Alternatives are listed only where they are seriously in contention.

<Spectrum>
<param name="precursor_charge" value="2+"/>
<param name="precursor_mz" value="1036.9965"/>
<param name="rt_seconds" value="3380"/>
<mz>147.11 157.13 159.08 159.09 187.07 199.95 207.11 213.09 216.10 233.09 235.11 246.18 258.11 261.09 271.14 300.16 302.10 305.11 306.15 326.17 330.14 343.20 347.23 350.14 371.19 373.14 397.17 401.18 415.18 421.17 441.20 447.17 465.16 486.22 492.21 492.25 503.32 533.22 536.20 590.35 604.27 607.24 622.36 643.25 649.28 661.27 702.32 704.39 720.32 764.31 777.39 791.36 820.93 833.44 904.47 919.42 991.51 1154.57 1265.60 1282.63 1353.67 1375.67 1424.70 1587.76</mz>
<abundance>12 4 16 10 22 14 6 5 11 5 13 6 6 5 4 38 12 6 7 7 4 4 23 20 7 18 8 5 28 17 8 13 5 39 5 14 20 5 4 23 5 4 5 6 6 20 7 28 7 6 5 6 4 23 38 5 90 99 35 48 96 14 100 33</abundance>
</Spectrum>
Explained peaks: y(1) +K (147.11) | y(2) +V (246.18) | y(3) +T (347.23) | y(5) +GV (503.32) | y(6) +S (590.35) | y(7) +N (704.39) | y(8) +E (833.44) | y(9) +A (904.47) | y(10) +S (991.51) | y(11) +Y (1154.57) | y(12) +Q (1282.63) | y(13) +A (1353.67) | y(14) +A (1424.70) | y(15) +Y (1587.76) | b(2) +DA (187.07) | b(3) +L (300.16) | b(4) +D (415.18) | b(5) +A (486.22) | b(6) +Y (649.28) | b(7) +A (720.32) | b(8) +A (791.36) | b(9) +Q (919.42) | y(12)-17 (1265.60) | b(4)-18 (397.17) | b(7)-18 (702.32) | a(2) (159.08) | int(AY-28) (207.11) | int(AY) (235.11) | int(AAQ) (271.14) | int(AYA) (306.15) | int(DAY) (350.14) | int(ALDA) (371.19) | int(DAYA) (421.17)
Possible peptides:
- DALDAYAAQYSAENSGVTVK (very strong, 99%)
Mods: none | Monoisotopic mass: 2071.9698 Da | Error: +4.2 ppm | Bond coverage: 17 of 19 | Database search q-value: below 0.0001 | Order not shown by the fragments: D1-A2, G16-V17

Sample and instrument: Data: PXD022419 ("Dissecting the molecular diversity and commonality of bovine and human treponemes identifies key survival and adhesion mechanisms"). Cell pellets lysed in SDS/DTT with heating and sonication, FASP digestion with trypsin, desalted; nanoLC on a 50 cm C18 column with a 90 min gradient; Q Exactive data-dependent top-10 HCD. Experimental condition: organism: Treponema phagedenis; material: cell pellet. Proteins were digested with trypsin. The mass spectrometer used for acquisition was Q Exactive.